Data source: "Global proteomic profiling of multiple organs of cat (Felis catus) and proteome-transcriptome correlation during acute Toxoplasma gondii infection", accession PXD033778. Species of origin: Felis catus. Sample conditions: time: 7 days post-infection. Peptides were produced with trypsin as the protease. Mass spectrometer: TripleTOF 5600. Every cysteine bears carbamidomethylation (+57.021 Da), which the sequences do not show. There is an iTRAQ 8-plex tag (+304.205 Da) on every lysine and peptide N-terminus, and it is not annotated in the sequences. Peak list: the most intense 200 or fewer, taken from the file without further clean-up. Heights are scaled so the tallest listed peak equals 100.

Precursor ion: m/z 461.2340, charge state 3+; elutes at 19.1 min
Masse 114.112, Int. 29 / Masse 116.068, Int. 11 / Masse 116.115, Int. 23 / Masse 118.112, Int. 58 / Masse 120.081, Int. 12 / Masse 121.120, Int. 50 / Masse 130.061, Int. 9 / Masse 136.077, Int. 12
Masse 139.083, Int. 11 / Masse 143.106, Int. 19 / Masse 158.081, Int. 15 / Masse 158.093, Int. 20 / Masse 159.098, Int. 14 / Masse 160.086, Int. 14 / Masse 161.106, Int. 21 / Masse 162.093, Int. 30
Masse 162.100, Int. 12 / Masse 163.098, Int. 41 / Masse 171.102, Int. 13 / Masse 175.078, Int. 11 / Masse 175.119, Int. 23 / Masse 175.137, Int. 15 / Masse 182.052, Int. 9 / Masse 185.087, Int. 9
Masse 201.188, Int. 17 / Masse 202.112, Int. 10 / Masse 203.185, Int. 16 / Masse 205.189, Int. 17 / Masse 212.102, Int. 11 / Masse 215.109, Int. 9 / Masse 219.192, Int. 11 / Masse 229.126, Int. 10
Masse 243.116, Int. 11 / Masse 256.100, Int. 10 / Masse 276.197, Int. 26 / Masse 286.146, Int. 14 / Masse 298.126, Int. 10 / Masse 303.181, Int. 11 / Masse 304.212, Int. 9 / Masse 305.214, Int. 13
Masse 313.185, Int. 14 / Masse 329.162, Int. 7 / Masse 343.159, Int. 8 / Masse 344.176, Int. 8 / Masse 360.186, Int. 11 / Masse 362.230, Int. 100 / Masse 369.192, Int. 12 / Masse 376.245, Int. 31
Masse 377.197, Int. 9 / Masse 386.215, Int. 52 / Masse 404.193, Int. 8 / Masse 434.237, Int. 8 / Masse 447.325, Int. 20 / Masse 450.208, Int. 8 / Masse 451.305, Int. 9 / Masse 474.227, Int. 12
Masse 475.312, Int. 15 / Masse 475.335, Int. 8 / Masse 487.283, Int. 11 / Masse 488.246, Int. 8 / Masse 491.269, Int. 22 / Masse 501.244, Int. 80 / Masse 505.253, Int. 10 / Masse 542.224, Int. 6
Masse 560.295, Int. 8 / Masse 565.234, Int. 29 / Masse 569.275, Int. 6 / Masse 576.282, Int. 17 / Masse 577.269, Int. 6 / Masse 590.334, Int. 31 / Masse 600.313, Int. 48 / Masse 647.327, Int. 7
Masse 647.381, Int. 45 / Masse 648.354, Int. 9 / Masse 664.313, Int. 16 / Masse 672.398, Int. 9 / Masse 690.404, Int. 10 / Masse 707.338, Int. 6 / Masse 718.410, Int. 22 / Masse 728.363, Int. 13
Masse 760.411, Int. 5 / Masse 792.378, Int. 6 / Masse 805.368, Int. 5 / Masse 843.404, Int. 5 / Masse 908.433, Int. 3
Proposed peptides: {"GLDGAVDM[Oxidation]GAR": "99%"}
Mods: oxidation on M8 | Molecular formula: C49[13C]7H96N17[15N]O20S | Calculated monoisotopic mass: 1380.6974 Da | Precursor error: -12.5 ppm | Share of listed intensity explained: 39% | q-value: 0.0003 | Organism: Felis catus | Precursor neutral mass: 1380.680 Da
Fragment assignments: 114.112 -> tag reporter, 116.115 -> tag reporter, 118.112 -> tag reporter, 121.120 -> tag reporter, 158.093 -> y1-NH3, 175.119 -> y1, 229.126 -> y2-NH3, 286.146 -> y3-NH3, 303.181 -> y3, 343.159 -> internal DGAV, 362.230 -> b1, 386.215 -> y4-CH4SO, 447.325 -> a2, 450.208 -> y4, 475.312 -> b2, 565.234 -> y5, 590.334 -> b3, 664.313 -> y6, 690.404 -> a5, 718.410 -> b5, 728.363 -> y8-CH4SO, 792.378 -> y8